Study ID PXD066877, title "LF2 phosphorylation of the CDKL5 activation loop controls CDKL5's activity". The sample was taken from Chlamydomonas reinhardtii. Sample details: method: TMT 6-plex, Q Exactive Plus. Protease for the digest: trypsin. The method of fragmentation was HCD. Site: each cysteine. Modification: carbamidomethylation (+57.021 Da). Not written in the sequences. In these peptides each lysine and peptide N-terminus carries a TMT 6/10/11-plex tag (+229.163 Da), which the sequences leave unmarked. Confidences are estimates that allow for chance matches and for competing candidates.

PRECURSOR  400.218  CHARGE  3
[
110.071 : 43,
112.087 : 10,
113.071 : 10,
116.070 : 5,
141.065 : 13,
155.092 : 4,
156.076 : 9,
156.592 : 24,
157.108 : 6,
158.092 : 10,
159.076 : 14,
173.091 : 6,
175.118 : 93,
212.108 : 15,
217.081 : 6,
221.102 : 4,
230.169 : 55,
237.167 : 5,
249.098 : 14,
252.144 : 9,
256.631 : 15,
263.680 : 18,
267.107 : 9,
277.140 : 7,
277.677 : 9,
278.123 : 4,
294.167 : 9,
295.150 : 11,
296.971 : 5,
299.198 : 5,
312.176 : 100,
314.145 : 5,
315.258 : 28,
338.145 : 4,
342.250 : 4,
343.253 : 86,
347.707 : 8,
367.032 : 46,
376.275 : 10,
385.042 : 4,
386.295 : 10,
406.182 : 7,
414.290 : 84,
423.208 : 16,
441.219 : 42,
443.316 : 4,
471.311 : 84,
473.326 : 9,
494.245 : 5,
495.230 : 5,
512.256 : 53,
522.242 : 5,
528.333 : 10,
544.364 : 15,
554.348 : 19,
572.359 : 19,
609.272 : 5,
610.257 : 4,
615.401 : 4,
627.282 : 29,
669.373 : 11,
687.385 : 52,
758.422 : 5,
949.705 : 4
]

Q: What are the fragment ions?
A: 175.118 y1+ +R; 312.176 y2+ +H; 156.592 y2++; 441.219 y3+ +E; 512.256 y4+ +A; 256.631 y4++; 627.282 y5+ +D; 314.145 y5++; 343.253 b1+ +L; 414.290 b2+ +A; 471.311 b3+ +G; 572.359 b4+ +T; 687.385 b5+ +D; 758.422 b6+ +A; 157.108 y1-H2O+; 158.092 y1-NH3+; 294.167 y2-H2O+; 295.150 y2-NH3+; 423.208 y3-H2O+; 212.108 y3-H2O++; 494.245 y4-H2O+; 495.230 y4-NH3+; 609.272 y5-H2O+; 610.257 y5-NH3+; 554.348 b4-H2O+; 669.373 b5-H2O+; 315.258 a1+; 386.295 a2+; 443.316 a3+; 544.364 a4+; 141.065 internal GT-H2O; 159.076 internal GT; 217.081 internal TD; 249.098 internal EH-H2O; 267.107 internal EH; 338.145 internal AEH; 110.071 Imm-H; 112.087 Imm-R-NH3; 230.169 intact tag

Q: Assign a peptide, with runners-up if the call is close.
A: LAGTDAEHR
ID confidence: 99%

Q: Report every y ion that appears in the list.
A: y1, y2, y3, y4 and y5.

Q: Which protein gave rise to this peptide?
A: Deleted in lung and esophageal cancer protein 1 Ig-like domain-containing protein (CHLRE_06g296850v5, A0A2K3DQM4), residues 1500 to 1508.

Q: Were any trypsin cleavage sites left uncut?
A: Missed sites: 0.